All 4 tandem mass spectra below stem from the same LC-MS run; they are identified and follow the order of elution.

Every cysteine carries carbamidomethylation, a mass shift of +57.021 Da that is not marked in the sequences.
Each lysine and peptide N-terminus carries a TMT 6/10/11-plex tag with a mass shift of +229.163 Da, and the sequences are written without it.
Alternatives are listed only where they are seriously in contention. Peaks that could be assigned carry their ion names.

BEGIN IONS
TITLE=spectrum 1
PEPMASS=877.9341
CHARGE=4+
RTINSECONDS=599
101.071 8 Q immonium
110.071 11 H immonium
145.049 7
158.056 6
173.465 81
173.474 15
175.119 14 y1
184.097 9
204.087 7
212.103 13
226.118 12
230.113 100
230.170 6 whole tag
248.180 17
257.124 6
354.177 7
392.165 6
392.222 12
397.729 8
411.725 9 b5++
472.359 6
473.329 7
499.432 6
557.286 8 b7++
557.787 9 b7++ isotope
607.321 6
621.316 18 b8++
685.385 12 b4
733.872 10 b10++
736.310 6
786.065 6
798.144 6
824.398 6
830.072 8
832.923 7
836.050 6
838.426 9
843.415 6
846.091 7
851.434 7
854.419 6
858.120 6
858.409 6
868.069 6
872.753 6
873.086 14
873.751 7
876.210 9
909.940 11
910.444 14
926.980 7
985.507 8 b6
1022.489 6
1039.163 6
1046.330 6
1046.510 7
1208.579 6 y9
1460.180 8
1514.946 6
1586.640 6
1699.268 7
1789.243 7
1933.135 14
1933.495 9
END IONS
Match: AQQQHYQQPQPQPQQQQQQQQQQQHR
ID confidence: strong
Next best: nothing close
Molecular formula: C143[13C]4H227N52[15N]O48
Calculated monoisotopic mass: 3507.7056 Da

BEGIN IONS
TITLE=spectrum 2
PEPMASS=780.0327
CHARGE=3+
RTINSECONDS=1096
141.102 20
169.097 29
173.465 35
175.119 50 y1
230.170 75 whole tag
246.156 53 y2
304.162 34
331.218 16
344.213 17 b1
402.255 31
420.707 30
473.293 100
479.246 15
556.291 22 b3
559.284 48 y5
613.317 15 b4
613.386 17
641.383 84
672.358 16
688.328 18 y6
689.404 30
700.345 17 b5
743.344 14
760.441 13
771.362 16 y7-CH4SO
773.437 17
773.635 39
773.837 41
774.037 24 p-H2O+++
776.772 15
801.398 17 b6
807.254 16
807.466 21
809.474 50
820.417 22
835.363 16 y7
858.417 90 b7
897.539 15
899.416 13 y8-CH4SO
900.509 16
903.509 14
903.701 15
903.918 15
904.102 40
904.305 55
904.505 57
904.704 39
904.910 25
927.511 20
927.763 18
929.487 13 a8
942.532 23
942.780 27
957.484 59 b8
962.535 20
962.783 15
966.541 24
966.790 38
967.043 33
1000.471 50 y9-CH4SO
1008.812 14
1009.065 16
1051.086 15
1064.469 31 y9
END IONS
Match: NPDGSTGVM[+15.9949]AVTQM[+15.9949]EPTDAR
ID confidence: very strong
Next best: nothing close
Molecular formula: C91[13C]4H157N26[15N]O37S2
Calculated monoisotopic mass: 2337.0780 Da

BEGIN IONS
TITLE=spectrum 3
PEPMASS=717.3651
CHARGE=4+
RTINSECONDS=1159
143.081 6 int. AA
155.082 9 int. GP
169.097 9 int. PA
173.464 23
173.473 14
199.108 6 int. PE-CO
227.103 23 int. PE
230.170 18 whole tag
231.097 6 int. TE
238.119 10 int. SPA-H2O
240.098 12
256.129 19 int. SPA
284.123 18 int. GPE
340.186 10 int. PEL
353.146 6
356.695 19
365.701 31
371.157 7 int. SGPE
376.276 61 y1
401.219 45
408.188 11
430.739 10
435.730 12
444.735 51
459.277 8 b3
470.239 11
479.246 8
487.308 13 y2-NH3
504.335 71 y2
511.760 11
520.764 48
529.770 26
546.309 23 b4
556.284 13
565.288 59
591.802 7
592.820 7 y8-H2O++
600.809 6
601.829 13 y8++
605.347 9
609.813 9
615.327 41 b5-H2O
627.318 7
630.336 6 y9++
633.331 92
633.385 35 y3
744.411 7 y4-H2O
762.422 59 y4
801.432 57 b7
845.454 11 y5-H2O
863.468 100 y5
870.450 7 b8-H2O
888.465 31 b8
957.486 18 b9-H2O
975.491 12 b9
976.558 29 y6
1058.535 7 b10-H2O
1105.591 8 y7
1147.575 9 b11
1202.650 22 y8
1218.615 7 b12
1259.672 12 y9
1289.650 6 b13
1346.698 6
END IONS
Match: ASASSPASSTAAAGSSSGPELTEEQK
ID confidence: very strong
Next best: nothing close
Molecular formula: C112[13C]8H198N30[15N]2O48
Calculated monoisotopic mass: 2865.4245 Da

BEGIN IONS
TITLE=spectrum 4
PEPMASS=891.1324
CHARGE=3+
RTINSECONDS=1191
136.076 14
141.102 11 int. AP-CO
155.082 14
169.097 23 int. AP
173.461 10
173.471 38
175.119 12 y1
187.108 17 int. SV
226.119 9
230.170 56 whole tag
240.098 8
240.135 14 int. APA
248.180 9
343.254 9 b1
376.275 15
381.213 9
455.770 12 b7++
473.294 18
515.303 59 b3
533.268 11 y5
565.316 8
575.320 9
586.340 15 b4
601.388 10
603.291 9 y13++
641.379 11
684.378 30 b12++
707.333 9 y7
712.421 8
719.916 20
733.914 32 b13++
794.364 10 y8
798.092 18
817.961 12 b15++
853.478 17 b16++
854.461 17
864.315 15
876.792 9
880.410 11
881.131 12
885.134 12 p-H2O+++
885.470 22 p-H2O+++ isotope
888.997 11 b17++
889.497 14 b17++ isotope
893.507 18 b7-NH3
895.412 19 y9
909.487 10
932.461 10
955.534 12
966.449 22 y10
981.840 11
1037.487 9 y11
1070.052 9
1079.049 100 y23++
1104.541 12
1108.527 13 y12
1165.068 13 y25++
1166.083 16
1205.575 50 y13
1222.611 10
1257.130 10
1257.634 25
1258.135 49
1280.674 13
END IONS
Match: LGDAPARPSSVSVPAAATSSSPSSSR
ID confidence: very strong
Next best: nothing close
Molecular formula: C108[13C]4H188N33[15N]O41
Calculated monoisotopic mass: 2670.3776 Da

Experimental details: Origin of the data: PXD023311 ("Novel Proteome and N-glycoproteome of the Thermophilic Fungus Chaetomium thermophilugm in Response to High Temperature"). The material is from Thermochaetoides thermophila. Conditions of this sample: strain: CGMCC 3.17990; material: mycelium; medium: CCM medium; time: 3 days growth; temperature: 30, 50 and 55 °C mixed in one TMT set; fraction: 2. The proteins had been digested by trypsin. The spectra come from Q Exactive Plus, and fragmentation was by HCD.